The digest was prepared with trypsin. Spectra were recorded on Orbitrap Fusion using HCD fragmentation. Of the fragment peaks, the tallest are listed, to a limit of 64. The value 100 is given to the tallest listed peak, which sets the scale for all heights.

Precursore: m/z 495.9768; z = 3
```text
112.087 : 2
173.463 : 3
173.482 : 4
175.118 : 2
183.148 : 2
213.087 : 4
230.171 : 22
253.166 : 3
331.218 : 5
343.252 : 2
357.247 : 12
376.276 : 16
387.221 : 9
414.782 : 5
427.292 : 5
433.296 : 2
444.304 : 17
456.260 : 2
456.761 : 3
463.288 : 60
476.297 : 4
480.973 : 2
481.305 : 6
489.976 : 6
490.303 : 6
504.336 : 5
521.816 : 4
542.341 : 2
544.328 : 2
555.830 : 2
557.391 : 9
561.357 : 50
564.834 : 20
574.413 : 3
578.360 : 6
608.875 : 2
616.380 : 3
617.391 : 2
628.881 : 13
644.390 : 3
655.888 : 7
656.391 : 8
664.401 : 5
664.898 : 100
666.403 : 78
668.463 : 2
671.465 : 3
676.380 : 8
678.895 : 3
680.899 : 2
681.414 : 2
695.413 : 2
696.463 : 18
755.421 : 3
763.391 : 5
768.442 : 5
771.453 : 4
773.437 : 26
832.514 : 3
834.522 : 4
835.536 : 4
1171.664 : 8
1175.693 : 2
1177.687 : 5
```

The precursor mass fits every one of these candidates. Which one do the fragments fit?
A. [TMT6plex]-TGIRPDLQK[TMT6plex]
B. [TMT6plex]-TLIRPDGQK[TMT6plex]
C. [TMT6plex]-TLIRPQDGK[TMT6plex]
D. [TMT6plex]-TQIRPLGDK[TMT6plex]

B, which is [TMT6plex]-TLIRPDGQK[TMT6plex]. b and y ions matched: 5 for A, 14 for B, 12 for C and 4 for D.

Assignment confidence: 99%
Fragment assignments:
b6(2+): 463.29
y3: 561.36
y5: 773.44
intact tag: 230.17
b4-17: 696.46
b2: 444.30
y1: 376.28
b4(2+): 357.25
y5(2+): 387.22
b3: 557.39
y4: 676.38
precursor-17(3+): 490.30
y8(2+): 578.36
precursor-18(3+): 489.98
b1: 331.22
y2: 504.34
y7(2+): 521.82
int(PD): 213.09
y6-17(2+): 456.76
y5-18: 755.42
b8(2+): 555.83
Imm-R-17: 112.09
y3-17: 544.33